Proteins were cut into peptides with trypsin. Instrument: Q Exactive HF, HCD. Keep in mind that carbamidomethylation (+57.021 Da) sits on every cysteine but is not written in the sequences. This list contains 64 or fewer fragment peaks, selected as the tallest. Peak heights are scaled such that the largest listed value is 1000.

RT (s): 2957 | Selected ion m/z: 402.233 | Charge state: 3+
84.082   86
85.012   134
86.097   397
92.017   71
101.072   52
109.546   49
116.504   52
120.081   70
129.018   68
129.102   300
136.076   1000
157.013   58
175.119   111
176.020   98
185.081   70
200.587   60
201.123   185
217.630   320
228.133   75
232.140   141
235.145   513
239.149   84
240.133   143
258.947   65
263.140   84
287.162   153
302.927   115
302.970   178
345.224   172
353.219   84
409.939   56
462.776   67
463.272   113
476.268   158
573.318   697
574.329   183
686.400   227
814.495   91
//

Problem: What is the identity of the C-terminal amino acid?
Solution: The residue is arginine (R).

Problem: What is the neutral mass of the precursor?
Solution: 1203.677 Da = 3 × (m/z − 1.00728).

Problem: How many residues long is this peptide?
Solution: Number of residues: 10.

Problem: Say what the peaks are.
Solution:
ion	m/z
y1 +R	175.12
y2 +G	232.14
y3 +I	345.22
y4 +M	476.27
y5 +P	573.32
y5²⁺	287.16
y6 +L	686.40
y7 +K	814.50
b2 +YV	263.14
y8-NH3²⁺	463.27
a2	235.15
VQ internal	228.13
imm. K-NH3	84.08
imm. L/I	86.10
imm. Q	101.07
imm. Y	136.08

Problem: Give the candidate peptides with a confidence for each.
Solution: YVQKLPMIGR
ID confidence: very high, 99%
Not ruled out: none in contention

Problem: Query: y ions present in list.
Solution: y1, y2, y3, y4, y5, y6 and y7.

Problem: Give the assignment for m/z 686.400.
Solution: It is y6 at m/z 686.400: the last 6 residues (LPMIGR), charge 1+.